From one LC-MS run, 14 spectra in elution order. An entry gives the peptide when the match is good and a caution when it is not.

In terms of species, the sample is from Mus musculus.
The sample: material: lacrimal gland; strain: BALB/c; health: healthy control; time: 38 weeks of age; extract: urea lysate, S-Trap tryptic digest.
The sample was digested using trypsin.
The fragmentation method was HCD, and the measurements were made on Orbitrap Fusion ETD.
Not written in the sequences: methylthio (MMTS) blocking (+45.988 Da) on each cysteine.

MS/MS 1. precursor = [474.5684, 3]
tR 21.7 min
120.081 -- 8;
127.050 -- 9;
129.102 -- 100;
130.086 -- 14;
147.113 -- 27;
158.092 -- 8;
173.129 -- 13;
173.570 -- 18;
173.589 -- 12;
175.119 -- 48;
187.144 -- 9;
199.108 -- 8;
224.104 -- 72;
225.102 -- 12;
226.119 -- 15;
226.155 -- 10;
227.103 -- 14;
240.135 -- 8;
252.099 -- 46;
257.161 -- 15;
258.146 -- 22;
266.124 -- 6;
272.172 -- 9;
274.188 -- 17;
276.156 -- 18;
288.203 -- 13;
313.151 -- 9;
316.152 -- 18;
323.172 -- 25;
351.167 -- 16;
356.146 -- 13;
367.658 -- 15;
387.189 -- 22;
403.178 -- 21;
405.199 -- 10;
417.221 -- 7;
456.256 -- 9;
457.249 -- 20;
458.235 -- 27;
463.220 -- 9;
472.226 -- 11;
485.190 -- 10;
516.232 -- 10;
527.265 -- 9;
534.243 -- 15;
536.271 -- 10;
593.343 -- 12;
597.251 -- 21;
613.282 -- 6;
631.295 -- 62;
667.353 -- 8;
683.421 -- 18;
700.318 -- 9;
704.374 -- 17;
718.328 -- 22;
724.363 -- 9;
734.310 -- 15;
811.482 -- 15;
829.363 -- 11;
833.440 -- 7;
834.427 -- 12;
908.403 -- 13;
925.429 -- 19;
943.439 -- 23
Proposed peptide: D(-18.01)GPVKPQSPEEEK, probability 0.85; alternatively something unlisted, probability 0.15
PTMs: dehydration on D1
Molecular formula: C61H96N16O23
Calculated monoisotopic mass: 1420.6834 Da
Bond coverage: 9 of 12
Protein match: Zinc transporter SLC39A7 (Slc39a7, Q31125)
Species: Mus musculus
Ions assigned:
127.050,a2+
129.102,y1-H2O+
130.086,y1-NH3+
147.113,y1+
199.108,internal-PE-CO
224.104,a3+
226.119,internal-PQ
226.155,internal-KP
227.103,internal-PE
240.135,b5++
252.099,b3+
258.146,y2-H2O+
276.156,y2+
313.151,internal-PQS
316.152,y5++
323.172,a4+
351.167,b4+
356.146,internal-PEE
387.189,y3-H2O+
405.199,y3+
463.220,y8-H2O++
472.226,y8++
485.190,internal-PEEE
516.232,y4-H2O+
527.265,y9-H2O++
534.243,y4+
536.271,y9++
613.282,y5-H2O+
631.295,y5+
700.318,y6-H2O+
704.374,b7+
718.328,y6+
829.363,y7-NH3+
925.429,y8-H2O+
943.439,y8+

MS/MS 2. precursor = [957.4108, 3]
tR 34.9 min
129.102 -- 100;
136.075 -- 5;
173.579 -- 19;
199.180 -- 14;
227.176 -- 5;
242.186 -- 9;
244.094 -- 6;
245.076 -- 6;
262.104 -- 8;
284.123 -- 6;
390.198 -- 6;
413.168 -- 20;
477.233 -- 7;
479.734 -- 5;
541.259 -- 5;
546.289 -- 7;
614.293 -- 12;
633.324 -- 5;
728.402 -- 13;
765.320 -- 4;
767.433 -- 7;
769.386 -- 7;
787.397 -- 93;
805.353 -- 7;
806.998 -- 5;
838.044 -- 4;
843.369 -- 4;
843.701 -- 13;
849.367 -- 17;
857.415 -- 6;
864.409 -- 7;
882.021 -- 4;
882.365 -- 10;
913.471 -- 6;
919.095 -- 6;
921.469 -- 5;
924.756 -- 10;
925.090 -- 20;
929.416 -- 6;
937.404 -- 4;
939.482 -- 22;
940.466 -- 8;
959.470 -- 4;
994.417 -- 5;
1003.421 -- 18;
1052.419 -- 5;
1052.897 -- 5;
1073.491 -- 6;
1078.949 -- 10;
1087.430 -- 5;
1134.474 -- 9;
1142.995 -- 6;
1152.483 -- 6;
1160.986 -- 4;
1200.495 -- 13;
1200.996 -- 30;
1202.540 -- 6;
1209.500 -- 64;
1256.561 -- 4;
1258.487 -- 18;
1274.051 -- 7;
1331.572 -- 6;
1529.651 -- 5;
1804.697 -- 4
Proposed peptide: LLKPGEEPS(+79.97)EYTDEEDTKDHSKQD, probability 0.50; alternatively LLKPGEEPSEYT(+79.97)DEEDTKDHSKQD, probability 0.30; alternatively something unlisted, probability 0.20
Localization is not certain.
Ions assigned for the first candidate:
136.075,immonium Y
199.180,a2+
227.176,b2+
244.094,y2-H2O+
245.076,y2-NH3+
262.104,y2+
284.123,internal-PGE
390.198,y3+
413.168,internal-PGEE
477.233,y4+
479.734,y8++
614.293,y5+
765.320,y13-H2O++
767.433,b7+
857.415,y7+
882.021,y22+++
924.756,p-H3PO4+++
925.090,p-H3PO4+++ isotope
1003.421,y17-H3PO4++
1052.419,y17++
1073.491,y9+
1160.986,y20-H3PO4++
1202.540,y10+
1209.500,y21-H3PO4++
1258.487,y21++
1331.572,y11+
1529.651,y13-H2O+

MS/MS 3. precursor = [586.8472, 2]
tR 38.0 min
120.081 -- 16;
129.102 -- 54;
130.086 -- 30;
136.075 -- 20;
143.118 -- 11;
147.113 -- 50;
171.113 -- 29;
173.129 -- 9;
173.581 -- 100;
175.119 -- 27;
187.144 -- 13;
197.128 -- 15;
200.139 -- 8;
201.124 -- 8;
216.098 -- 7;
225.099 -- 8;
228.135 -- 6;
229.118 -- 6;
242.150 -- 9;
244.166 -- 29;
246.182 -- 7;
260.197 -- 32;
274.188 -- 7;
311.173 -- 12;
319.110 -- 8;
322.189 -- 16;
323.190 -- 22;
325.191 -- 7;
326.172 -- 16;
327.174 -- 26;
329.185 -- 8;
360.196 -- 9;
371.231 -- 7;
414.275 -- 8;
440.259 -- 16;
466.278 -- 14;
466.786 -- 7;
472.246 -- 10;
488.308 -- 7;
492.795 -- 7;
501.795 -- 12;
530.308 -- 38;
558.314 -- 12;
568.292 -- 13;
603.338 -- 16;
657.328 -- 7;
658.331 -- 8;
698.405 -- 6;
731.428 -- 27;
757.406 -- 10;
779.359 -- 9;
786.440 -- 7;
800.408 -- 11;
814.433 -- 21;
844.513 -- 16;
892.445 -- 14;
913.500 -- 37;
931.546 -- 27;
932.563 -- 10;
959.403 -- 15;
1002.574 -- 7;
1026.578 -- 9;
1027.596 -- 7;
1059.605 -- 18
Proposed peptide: LGASLKDEVLK, probability 0.99
PTMs: none
Molecular formula: C52H93N13O17
Calculated monoisotopic mass: 1171.6812 Da
Bond coverage: 10 of 10
Protein match: Small ribosomal subunit protein uS5 (Rps2, P25444)
Species: Mus musculus
Ions assigned:
129.102,y1-H2O+
130.086,y1-NH3+
143.118,a2+
147.113,y1+
171.113,b2+
173.129,internal-SL-CO
201.124,internal-SL
216.098,internal-GAS
229.118,internal-EV
242.150,b3+
260.197,y2+
311.173,b4-H2O+
329.185,b4+
466.278,y8++
488.308,y4+
492.795,y9-H2O++
501.795,y9++
530.308,y10++
603.338,y5+
731.428,y6+
786.440,a8+
814.433,b8+
844.513,y7+
913.500,b9+
931.546,y8+
1002.574,y9+
1026.578,b10+
1059.605,y10+

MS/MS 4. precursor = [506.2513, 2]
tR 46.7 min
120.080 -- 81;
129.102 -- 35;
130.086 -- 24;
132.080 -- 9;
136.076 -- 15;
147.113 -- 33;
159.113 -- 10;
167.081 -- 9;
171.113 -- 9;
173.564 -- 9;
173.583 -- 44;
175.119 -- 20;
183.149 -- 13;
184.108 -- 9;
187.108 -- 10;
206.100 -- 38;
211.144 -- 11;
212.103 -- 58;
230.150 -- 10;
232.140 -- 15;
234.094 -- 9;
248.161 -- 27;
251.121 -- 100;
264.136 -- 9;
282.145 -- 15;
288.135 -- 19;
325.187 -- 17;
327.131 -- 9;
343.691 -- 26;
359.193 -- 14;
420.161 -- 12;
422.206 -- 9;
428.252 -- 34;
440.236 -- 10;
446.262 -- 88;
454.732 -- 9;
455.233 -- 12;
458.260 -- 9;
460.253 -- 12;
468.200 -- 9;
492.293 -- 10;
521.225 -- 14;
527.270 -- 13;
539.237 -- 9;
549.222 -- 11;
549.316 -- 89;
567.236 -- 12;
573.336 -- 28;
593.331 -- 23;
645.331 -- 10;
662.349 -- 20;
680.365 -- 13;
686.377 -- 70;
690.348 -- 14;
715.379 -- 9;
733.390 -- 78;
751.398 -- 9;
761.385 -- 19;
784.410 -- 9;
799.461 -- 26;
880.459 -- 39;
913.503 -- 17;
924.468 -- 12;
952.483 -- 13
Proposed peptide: none found

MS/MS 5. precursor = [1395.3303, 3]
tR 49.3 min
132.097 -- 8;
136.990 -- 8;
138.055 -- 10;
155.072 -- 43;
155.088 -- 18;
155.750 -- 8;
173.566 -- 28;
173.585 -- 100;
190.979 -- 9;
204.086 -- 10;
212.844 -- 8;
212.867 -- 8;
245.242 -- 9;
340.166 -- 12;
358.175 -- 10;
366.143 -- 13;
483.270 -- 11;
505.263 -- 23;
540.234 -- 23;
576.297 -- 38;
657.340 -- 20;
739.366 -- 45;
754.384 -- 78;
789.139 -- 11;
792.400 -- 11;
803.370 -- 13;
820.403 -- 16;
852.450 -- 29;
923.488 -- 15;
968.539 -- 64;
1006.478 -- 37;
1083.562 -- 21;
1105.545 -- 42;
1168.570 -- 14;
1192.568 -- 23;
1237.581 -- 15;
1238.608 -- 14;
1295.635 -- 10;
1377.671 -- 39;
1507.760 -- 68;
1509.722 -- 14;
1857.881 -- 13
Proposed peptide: LSAGAAPSEESPERPVEPTEEQQQQPPTEDPQFLHQAK via the M+1 peak, probability 0.60; alternatively something unlisted, probability 0.40
Ions assigned:
483.270,y4+
540.234,internal-PPTED
754.384,y13++
968.539,y8+
1083.562,y9+
1238.608,y21++
1295.635,y11-H2O+
1507.760,y13+

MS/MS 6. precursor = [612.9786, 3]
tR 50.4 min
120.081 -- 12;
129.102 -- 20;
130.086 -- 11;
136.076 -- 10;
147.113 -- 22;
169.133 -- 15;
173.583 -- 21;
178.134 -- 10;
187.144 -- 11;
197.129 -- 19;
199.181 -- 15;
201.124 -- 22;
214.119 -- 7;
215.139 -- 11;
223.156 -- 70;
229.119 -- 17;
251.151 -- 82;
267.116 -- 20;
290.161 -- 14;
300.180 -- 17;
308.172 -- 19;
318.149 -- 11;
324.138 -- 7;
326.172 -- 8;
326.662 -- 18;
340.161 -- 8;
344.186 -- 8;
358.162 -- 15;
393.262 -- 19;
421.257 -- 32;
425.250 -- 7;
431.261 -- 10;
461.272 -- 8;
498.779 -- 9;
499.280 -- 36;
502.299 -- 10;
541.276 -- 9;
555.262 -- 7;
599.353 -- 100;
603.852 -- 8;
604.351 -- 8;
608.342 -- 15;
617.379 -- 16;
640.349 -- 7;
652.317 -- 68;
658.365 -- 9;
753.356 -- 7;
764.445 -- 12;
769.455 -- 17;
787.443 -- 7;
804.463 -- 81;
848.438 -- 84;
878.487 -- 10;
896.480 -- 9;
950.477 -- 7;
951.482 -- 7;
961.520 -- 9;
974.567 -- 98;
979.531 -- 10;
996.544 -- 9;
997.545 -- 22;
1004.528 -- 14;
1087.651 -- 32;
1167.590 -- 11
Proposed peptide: VEEVNVYGVPVPGHEGR, probability 0.90
PTMs: none
Molecular formula: C81H125N23O26
Calculated monoisotopic mass: 1835.9166 Da
Bond coverage: 7 of 16
Protein match: Long-chain fatty acid transport protein 2 (Slc27a2, O35488)
Species: Mus musculus
Ions assigned:
136.076,immonium Y
201.124,a2+
229.119,b2+
318.149,y6-NH3++
326.662,y6++
358.162,b3+
555.262,y5+
652.317,y6+
848.438,y8+
1004.528,y10+
1167.590,y11+

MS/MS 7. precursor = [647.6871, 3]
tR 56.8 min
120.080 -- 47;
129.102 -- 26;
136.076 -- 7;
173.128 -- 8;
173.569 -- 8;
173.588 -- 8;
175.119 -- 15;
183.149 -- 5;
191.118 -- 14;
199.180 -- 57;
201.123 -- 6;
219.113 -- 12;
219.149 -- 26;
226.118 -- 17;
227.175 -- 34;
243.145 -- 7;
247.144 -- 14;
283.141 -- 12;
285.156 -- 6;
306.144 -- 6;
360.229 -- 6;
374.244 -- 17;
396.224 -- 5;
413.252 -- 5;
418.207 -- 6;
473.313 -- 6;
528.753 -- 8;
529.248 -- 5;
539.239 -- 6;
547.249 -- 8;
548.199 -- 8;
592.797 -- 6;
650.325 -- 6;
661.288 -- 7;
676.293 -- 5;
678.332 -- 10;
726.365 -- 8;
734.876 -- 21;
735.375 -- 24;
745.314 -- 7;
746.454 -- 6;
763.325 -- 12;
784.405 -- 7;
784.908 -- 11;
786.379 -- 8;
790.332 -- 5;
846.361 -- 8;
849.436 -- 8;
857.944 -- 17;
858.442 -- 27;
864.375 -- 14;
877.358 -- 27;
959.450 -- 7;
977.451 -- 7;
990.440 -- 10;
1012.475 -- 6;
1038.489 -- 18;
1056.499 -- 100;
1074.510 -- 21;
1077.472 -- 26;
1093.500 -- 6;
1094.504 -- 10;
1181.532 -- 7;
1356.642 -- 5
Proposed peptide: unassigned

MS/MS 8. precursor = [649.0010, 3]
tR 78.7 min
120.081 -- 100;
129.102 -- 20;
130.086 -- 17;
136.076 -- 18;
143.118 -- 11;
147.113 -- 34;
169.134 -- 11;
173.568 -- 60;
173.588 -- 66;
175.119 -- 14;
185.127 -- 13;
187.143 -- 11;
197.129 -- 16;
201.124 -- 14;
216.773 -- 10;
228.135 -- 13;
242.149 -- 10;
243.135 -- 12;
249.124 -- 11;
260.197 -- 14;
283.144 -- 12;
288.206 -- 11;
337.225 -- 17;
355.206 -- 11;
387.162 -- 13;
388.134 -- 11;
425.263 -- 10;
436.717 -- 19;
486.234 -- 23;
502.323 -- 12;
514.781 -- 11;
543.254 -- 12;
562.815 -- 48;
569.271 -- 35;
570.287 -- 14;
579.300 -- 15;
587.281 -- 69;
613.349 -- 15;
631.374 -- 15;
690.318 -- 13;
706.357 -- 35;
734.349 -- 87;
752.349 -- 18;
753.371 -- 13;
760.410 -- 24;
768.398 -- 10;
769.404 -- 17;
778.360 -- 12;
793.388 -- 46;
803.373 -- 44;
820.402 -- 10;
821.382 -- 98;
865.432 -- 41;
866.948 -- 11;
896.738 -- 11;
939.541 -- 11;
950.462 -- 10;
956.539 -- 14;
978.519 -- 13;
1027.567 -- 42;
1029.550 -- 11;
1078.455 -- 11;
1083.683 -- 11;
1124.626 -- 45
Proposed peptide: DRDVTFSPAT(-18.01)IEEELIK, probability 0.85; alternatively something unlisted, probability 0.15
PTMs: dehydration on T10
Molecular formula: C86H137N21O30
Calculated monoisotopic mass: 1943.9840 Da
Bond coverage: 13 of 16
Protein match: Mesencephalic astrocyte-derived neurotrophic factor (Manf, Q9CXI5)
Species: Mus musculus
Ions assigned:
120.081,immonium F
129.102,y1-H2O+
130.086,y1-NH3+
147.113,y1+
169.134,internal-T(-18.01)I-CO
187.143,y3++
197.129,internal-T(-18.01)I
201.124,internal-VT
243.135,internal-IE
249.124,internal-TF
260.197,y2+
387.162,b3+
388.134,internal-EEE
486.234,b4+
502.323,y4+
562.815,y10++
569.271,b5-H2O+
587.281,b5+
613.349,y5-H2O+
631.374,y5+
706.357,a6+
734.349,b6+
760.410,y6+
778.360,b14-NH3++
793.388,a7+
803.373,b7-H2O+
821.382,b7+
956.539,y8+
1027.567,y9+
1124.626,y10+

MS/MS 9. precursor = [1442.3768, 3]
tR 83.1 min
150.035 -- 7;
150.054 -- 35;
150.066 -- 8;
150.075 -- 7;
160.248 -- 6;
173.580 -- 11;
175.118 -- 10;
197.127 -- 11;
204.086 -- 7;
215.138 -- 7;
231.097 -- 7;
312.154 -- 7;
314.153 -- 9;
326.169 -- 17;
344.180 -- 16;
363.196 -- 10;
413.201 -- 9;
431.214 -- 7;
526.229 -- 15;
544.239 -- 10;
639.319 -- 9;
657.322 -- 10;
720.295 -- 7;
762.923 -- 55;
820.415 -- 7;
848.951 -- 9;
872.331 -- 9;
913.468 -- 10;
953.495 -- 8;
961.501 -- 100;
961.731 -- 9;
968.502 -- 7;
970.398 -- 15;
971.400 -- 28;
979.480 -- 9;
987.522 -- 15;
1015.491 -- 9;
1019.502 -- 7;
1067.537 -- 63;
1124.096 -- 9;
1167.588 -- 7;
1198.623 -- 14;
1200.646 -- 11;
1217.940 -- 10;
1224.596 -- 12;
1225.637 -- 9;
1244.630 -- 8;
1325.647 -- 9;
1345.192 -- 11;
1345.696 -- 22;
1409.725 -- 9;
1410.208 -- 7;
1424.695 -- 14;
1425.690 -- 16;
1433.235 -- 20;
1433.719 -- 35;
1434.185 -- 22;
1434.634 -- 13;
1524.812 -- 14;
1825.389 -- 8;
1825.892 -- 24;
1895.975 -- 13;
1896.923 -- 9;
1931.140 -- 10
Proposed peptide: ITELSMPSDQYELQLQN(+0.98)SIPDPQGDPARPVAILTQDTSR, probability 0.50; alternatively ITELSMPSDQYELQ(+0.98)LQNSIPDPQGDPARPVAILTQDTSR, probability 0.20; alternatively ITELSMPSDQYELQLQ(+0.98)NSIPDPQGDPARPVAILTQDTSR, probability 0.10; alternatively ITELSMPSDQ(+0.98)YELQLQNSIPDPQGDPARPVAILTQDTSR, probability 0.05
Localization is not certain.
Protein match: Nuclear pore membrane glycoprotein 210 (Nup210, Q9QY81)
Species: Mus musculus
Ions assigned for the first candidate:
175.118,y1+
197.127,b2-H2O+
215.138,b2+
231.097,internal-TE
326.169,b3-H2O+
344.180,b3+
363.196,y3+
413.201,internal-N(+0.98)SIP
431.214,internal-TELS
657.322,b6-H2O+
762.923,y14++
820.415,y7+
848.951,y16++
961.501,y18++
987.522,y9-NH3+
1067.537,y20++
1124.096,y21++
1167.588,y22++
1200.646,y11+
1345.696,y25++
1409.725,y26++
1825.892,y33++

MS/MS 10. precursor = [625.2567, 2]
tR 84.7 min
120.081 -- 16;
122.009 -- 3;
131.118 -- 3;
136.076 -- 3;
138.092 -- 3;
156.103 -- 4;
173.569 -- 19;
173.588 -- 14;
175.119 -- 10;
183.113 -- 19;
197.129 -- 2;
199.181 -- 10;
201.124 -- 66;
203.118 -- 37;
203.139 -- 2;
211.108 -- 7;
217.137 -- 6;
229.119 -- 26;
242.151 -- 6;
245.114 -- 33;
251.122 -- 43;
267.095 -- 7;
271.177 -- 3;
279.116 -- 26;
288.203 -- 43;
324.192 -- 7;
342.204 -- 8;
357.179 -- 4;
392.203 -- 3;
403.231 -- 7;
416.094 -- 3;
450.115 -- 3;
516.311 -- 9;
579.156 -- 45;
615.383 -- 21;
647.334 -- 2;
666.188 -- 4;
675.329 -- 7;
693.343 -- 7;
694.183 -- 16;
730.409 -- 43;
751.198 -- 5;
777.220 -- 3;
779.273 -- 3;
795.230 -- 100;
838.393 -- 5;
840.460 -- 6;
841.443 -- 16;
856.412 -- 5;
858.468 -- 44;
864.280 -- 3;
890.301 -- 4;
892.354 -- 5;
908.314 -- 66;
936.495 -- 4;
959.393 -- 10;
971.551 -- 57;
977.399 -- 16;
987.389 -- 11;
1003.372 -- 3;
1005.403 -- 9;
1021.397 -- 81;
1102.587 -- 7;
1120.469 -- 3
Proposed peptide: EVLITDYCPE + a sodium ion in place of a proton (+21.982 Da) (site open), probability 0.90
Protein match: Odorant-binding protein 1a (Obp1a, Q9D3H2)
Species: Mus musculus
Ions assigned:
136.076,immonium Y
201.124,a2+
211.108,b2-H2O+
229.119,b2+
245.114,y2+
324.192,b3-H2O+
342.204,b3+
675.329,b6-H2O+
693.343,b6+
694.183,y5+
777.220,y6-H2O+
795.230,y6+
838.393,b7-H2O+
856.412,b7+
890.301,y7-H2O+
908.314,y7+
987.389,b8-H2O+
1005.403,b8+
1021.397,y8+
1120.469,y9+

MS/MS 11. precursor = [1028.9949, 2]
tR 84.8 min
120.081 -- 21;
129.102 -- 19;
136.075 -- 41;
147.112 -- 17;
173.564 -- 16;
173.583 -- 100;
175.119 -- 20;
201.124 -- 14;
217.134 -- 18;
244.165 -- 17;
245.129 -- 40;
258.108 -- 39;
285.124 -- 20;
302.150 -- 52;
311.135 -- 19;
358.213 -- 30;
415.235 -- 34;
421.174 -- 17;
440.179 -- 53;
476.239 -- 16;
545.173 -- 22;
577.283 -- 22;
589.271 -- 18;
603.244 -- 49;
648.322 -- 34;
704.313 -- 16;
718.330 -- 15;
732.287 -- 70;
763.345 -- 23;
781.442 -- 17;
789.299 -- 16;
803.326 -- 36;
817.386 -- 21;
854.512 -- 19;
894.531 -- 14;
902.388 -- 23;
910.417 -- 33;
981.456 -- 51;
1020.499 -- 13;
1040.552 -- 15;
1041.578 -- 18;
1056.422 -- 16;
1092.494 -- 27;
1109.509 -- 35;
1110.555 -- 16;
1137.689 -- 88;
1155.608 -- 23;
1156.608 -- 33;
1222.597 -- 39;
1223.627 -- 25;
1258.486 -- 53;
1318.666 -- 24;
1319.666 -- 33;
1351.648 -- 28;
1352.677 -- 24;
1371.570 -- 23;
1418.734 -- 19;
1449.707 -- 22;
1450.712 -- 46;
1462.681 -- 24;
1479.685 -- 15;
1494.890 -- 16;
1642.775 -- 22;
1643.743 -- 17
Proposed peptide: VW(+15.99)LYQELQAFDATAEEK, probability 0.75; alternatively something unlisted, probability 0.25
Ions assigned:
120.081,immonium F
129.102,y1-H2O+
136.075,immonium Y
147.112,y1+
302.150,b2+
415.235,b3+
421.174,internal-YQE
476.239,y4+
577.283,y5+
648.322,y6+
763.345,y7+
817.386,b6-H2O+
910.417,y8+
981.456,y9+
1020.499,p-NH3++
1092.494,y10-NH3+
1109.509,y10+
1222.597,y11+
1351.648,y12+
1462.681,b12-H2O+
1479.685,y13+
1642.775,y14+

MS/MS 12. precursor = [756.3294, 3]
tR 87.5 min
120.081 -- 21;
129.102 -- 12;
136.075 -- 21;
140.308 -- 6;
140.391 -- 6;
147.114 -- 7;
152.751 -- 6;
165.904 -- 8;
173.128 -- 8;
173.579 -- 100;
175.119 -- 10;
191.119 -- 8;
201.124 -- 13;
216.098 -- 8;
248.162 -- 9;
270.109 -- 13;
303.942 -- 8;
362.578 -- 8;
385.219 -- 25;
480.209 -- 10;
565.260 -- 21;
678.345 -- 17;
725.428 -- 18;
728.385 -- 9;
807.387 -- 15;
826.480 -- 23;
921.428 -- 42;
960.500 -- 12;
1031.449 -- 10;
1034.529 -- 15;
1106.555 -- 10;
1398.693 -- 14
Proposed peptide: YCAYNIGDQSAINELMQMR via the M+1 peak, probability 0.90
PTMs: only the fixed ones
Molecular formula: C94H148N26O31S4
Calculated monoisotopic mass: 2264.9687 Da
Bond coverage: 5 of 18
Protein match: Signal recognition particle subunit SRP68 (Srp68, Q8BMA6)
Species: Mus musculus
Ions assigned:
136.075,immonium Y
175.119,y1+
565.260,y4+
678.345,y5+
807.387,y6+
921.428,y7+

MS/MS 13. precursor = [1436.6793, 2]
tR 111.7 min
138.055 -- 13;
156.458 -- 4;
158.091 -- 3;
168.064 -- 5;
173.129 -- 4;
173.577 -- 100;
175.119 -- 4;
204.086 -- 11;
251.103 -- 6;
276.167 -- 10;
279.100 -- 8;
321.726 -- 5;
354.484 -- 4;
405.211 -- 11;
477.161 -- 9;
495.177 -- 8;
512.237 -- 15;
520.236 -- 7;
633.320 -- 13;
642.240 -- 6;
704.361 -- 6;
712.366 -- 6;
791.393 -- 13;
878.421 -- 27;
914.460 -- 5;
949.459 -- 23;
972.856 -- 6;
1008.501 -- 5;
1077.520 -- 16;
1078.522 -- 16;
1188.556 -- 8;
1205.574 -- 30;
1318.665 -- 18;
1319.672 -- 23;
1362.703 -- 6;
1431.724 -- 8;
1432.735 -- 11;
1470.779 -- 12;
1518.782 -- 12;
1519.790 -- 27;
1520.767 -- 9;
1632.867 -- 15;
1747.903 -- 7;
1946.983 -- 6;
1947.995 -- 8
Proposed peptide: DYDTFSPVAEDISLLQQASSALDETR via the M+1 peak, probability 0.99
PTMs: none
Molecular formula: C123H191N31O48
Calculated monoisotopic mass: 2870.3458 Da
Bond coverage: 17 of 25
Protein match: Activating signal cointegrator 1 complex subunit 2 (Ascc2, Q91WR3)
Species: Mus musculus
Ions assigned:
158.091,y1-NH3+
175.119,y1+
251.103,a2+
276.167,y2+
279.100,b2+
405.211,y3+
477.161,b4-H2O+
495.177,b4+
512.237,internal-PVAED
520.236,y4+
633.320,y5+
642.240,b5+
704.361,y6+
791.393,y7+
878.421,y8+
949.459,y9+
1077.520,y10+
1078.522,y10+ isotope
1188.556,y11-NH3+
1205.574,y11+
1318.665,y12+
1319.672,y12+ isotope
1518.782,y14+
1519.790,y14+ isotope
1946.983,y18+
1947.995,y18+ isotope

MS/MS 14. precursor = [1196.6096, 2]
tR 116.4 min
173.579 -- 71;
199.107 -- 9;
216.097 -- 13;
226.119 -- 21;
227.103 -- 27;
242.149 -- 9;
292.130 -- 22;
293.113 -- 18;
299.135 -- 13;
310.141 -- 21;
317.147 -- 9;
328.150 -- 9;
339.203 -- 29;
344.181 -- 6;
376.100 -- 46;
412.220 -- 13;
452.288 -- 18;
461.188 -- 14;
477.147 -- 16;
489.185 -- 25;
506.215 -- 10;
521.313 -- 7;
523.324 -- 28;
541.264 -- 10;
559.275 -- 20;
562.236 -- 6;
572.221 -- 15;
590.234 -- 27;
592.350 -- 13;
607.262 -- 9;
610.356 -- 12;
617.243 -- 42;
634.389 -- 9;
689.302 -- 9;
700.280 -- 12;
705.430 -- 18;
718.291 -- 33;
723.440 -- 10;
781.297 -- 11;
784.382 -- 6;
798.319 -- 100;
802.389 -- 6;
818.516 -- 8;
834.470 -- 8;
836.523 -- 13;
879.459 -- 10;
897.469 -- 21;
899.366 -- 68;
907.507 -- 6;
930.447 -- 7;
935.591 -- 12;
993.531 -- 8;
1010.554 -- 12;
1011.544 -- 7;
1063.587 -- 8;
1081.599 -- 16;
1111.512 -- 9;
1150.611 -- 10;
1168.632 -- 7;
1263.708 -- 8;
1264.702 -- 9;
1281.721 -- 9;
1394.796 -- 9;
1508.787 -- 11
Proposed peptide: SQTLEPQILASILVTPECLQY, probability 0.99
PTMs: only the fixed ones
Molecular formula: C106H174N24O34S2
Calculated monoisotopic mass: 2391.2066 Da
Bond coverage: 14 of 20
Protein match: Secretoglobin family 2B member 24 (Scgb2b24, Q7M747)
Species: Mus musculus
Ions assigned:
199.107,internal-TP
216.097,b2+
226.119,internal-PQ
227.103,internal-EP
242.149,internal-QI
292.130,y2-H2O+
293.113,y2-NH3+
299.135,b3-H2O+
310.141,y2+
317.147,b3+
328.150,internal-TPE
339.203,internal-PQI
344.181,internal-TLE
376.100,internal-PEC
412.220,b4-H2O+
452.288,internal-PQIL
477.147,internal-TPEC
489.185,internal-PECL
523.324,internal-PQILA
541.264,b5-H2O+
559.275,b5+
572.221,y4+
610.356,internal-PQILAS
617.243,internal-PECLQ
781.297,y6-NH3+
784.382,b7+
798.319,y6+
879.459,b8-H2O+
897.469,b8+
899.366,y7+
993.531,b9-NH3+
1010.554,b9+
1063.587,b10-H2O+
1081.599,b10+
1111.512,y9+
1150.611,b11-H2O+
1168.632,b11+
1263.708,b12-H2O+
1264.702,b12-H2O+ isotope
1281.721,b12+
1394.796,b13+